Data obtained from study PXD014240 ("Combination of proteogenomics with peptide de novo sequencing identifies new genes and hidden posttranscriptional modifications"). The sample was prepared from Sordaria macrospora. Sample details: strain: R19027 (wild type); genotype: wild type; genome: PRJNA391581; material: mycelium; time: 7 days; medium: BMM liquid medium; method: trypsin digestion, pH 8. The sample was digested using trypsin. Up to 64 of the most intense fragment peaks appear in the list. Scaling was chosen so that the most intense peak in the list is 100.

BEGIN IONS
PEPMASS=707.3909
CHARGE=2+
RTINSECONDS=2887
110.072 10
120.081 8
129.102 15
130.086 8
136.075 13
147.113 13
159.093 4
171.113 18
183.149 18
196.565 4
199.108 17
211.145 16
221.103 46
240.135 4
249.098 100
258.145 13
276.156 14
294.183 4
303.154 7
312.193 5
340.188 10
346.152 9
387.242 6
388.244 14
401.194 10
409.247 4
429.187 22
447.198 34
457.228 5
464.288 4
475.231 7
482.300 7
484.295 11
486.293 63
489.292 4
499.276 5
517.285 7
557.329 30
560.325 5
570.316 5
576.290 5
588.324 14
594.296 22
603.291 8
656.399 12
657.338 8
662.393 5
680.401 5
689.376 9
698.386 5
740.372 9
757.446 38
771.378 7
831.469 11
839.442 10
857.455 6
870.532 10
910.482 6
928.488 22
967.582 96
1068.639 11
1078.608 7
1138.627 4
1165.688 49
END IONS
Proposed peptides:
- [-17.0265]-QHPTPLTVAPIEK - 99%
Precursor mass error: +0.6 ppm
Matched intensity: 79%
Backbone bonds with an ion: 10 of 12
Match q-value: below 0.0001
Observed mass: 1412.767 Da
Ion assignments:
- 110.072: H immonium
- 129.102: y1-18
- 130.086: y1-17
- 147.113: y1
- 171.113: internal-VA
- 183.149: internal-PL-28
- 199.108: internal-PT
- 211.145: internal-PL
- 221.103: a2
- 249.098: b2
- 258.145: y2-18
- 276.156: y2
- 294.183: internal-TPL-18
- 312.193: internal-TPL
- 340.188: internal-PIE
- 346.152: b3
- 409.247: internal-PTPL
- 429.187: b4-18
- 447.198: b4
- 482.300: internal-PLTVA
- 484.295: y9^2
- 486.293: y4
- 557.329: y5
- 656.399: y6
- 657.338: b6
- 698.386: prec-18^2
- 740.372: b7-18
- 757.446: y7
- 839.442: b8-18
- 857.455: b8
- 870.532: y8
- 910.482: b9-18
- 928.488: b9
- 967.582: y9
- 1068.639: y10
- 1138.627: b11
- 1165.688: y11